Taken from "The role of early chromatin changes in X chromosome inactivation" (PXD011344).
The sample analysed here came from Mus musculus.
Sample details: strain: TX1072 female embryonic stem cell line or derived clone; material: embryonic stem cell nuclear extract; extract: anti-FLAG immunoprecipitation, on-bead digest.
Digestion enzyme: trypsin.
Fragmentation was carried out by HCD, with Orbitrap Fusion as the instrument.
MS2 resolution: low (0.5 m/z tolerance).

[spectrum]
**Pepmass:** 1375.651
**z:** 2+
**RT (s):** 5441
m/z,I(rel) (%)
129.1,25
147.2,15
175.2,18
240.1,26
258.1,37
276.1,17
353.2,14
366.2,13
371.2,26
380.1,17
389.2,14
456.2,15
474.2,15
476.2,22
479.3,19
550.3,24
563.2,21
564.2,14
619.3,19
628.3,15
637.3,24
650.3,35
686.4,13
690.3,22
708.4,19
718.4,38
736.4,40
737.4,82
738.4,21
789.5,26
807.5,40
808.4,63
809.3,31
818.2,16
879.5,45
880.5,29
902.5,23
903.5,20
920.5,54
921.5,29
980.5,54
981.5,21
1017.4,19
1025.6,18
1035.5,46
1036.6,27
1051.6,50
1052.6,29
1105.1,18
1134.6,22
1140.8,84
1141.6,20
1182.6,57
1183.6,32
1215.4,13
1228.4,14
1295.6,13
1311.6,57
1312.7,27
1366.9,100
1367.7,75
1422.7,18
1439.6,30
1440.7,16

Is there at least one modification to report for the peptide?
No, nothing to report.

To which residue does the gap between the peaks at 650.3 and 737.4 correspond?
For a gap of 87.1, the match is serine (S), with residue mass 87.0.

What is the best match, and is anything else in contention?
EKLCYVALDFEQEMATAASSSSLEK, confident, 99%

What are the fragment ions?
y1 +K 147.2, y2 +E 276.1, y3 +L 389.2, y4 +S 476.2, y5 +S 563.2, y6 +S 650.3, y7 +S 737.4, y8 +A 808.4, y9 +A 879.5, y10 +T 980.5, y11 +A 1051.6, y14 +QEM 1439.6, b2 +EK 258.1, b3 +L 371.2, b4 +C 474.2, b5 +Y 637.3, b6 +V 736.4, b7 +A 807.5, b8 +L 920.5, b9 +D 1035.5, y1-18 129.1, b2-18 240.1, b3-18 353.2, b4-18 456.2, b5-18 619.3, b6-18 718.4, b7-18 789.5, b8-18 902.5, a6 708.4, y12 or b10 1182.6, y13 or b11 1311.6, b12-17 or y14-17 1422.7, precursor-18^2+ 1366.9, y7 iso1 738.4, y8 iso1 809.3, y9 iso1 880.5, b8 iso1 921.5, y10 iso1 981.5, b9 iso1 1036.6, y11 iso1 1052.6, y14 iso1 1440.7

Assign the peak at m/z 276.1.
The ion y2 gives the peak at m/z 276.1; it corresponds to the last 2 residues (EK), charge 1+.

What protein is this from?
Actin, cytoplasmic 2 (Actg1, P63260), residues 214 to 238; it is shared, with other genes numbering 1.

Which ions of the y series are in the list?
y1, y2, y3, y4, y5, y6, y7, y8, y9, y10, y11 and y14.